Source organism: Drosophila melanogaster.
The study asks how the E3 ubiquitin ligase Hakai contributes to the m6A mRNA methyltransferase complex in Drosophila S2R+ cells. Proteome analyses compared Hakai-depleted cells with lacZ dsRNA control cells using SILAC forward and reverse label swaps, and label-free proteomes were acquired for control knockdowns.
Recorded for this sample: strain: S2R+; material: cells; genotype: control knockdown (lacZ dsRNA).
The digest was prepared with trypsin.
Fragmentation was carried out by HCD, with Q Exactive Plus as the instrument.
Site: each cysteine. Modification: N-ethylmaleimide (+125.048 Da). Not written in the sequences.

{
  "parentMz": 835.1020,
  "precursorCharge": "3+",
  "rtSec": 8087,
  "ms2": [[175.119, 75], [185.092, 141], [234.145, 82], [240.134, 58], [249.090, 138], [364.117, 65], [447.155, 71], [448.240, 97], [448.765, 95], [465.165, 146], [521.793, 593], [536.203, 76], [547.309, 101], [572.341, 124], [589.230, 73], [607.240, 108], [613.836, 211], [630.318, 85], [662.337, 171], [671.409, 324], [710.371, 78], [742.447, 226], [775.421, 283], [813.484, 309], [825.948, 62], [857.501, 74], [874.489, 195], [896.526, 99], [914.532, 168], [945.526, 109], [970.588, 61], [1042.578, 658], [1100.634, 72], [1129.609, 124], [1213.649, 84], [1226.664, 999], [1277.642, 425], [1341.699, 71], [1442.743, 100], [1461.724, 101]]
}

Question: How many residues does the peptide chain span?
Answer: It contains 25 residues.

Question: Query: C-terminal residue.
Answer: Residue: lysine (K).

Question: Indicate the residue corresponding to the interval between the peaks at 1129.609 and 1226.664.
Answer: The peaks are 97.055 apart, matching proline (P) with residue mass 97.053.

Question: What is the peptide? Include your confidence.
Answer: KVASSVVAATM(ox)TDPSPAVIDVDVSK [firm]

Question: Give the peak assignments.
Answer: 234.145 = y2, 448.240 = y4, 547.309 = y5, 662.337 = y6, 775.421 = y7, 874.489 = y8, 945.526 = y9, 1042.578 = y10, 521.793 = y10++, 1129.609 = y11, 1226.664 = y12, 613.836 = y12++, 1341.699 = y13, 1442.743 = y14, 572.341 = b6, 671.409 = b7, 742.447 = b8, 813.484 = b9, 914.532 = b10, 1277.642 = b13, 1461.724 = b15, 896.526 = b10-H2O, 448.765 = b10-H2O++, 1213.649 = b13-CH4SO, 630.318 = b13-H2O++, 185.092 = internal PS, 249.090 = internal TM(ox), 364.117 = internal M(ox)TD, 465.165 = internal TM(ox)TD

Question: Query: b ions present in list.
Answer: b6, b7, b8, b9, b10, b13 and b15.

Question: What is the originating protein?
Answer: Lethal (1) G0289, isoform D (l(1)G0289, A0ACD4DAV1), residues 167 to 191.

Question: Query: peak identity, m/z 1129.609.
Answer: m/z 1129.609 is labelled y11, which refers to the last 11 residues (SPAVIDVDVSK), charge 1+.

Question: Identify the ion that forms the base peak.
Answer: That peak, m/z 1226.664, is y12: the last 12 residues (PSPAVIDVDVSK), charge 1+.